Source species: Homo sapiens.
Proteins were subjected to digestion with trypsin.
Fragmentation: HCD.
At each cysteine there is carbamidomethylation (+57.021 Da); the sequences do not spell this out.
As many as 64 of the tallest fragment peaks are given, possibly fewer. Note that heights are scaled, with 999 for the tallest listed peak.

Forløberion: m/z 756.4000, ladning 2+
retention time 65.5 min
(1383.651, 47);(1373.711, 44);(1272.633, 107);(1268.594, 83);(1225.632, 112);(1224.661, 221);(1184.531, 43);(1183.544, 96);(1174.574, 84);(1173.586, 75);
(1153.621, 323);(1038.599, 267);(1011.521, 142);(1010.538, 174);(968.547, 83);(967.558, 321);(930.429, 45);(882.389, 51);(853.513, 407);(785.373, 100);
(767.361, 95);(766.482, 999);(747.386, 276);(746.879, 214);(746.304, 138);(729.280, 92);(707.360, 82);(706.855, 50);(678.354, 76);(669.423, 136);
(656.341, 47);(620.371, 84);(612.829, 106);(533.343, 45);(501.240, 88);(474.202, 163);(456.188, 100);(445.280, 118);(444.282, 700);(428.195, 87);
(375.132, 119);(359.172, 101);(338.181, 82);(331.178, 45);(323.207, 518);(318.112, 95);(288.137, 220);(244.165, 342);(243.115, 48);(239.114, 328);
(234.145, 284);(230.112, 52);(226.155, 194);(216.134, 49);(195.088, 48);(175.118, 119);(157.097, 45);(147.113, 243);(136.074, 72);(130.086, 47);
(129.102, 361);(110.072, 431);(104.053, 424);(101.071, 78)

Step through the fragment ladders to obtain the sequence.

The uncharged mass of the precursor at m/z 756.4000 (2+) is 1510.785 Da.

Series: y; read from: C-terminus; start: water plus a proton (19.018):
y1 147.113: +128.095 = K
y2 234.145: +87.032 = S
y4 444.282: +210.137 = possibly L/I + P (order not shown)
y6 669.423: +225.141 = possibly K + P (order not shown)
y7 766.482: +97.059 = P
y8 853.513: +87.031 = S
y9 967.558: +114.045 = N
y10 1038.599: +71.041 = A
y11 1153.621: +115.022 = D
y12 1224.661: +71.040 = A
Interval from the last y ion to the full peptide (MH+): 287.13 = possibly M + R, or T + W (order not shown)

b fragments, read from the N-terminus, starting with one proton (1.007):
b 157.097: +156.090 = possibly R, or G + V (order not shown)
b 288.137: +131.040 = M
b 359.172: +71.035 = A
b 474.202: +115.030 = D
b 746.304: +272.102 = residues not identified by this step

Partial sequence: <gap 156.090>MADANSP<gap 225.141><gap 210.137>SK.

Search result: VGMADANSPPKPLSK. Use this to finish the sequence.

The gap of 156.090 is VG, calculated 156.090.
The gap of 225.141 is PK, calculated 225.148.
The gap of 210.137 is PL, calculated 210.137.
Peptide mass: 1510.781 Da (calculated).

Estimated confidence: 99%
Explained peaks: imm. M 104.05; a2 129.10; y1-NH3 130.09; y1 147.11; b2 157.10; y2-H2O 216.13; internal PK 226.16; y2 234.15; b3 288.14; internal MAD 318.11; internal PPK 323.21; a4 331.18; b4 359.17; internal GMAD 375.13; y4 444.28; b5-H2O 456.19; b5 474.20; internal PPKPL 533.34; y12++ 612.83; y6 669.42; y13++ 678.35; y14++ 706.86; y14++ iso1 707.36; b8-NH3 729.28; b8 746.30; parent-H2O++ 747.39; y7 766.48; y8 853.51; y9 967.56; y10 1038.60; y11 1153.62; y12 1224.66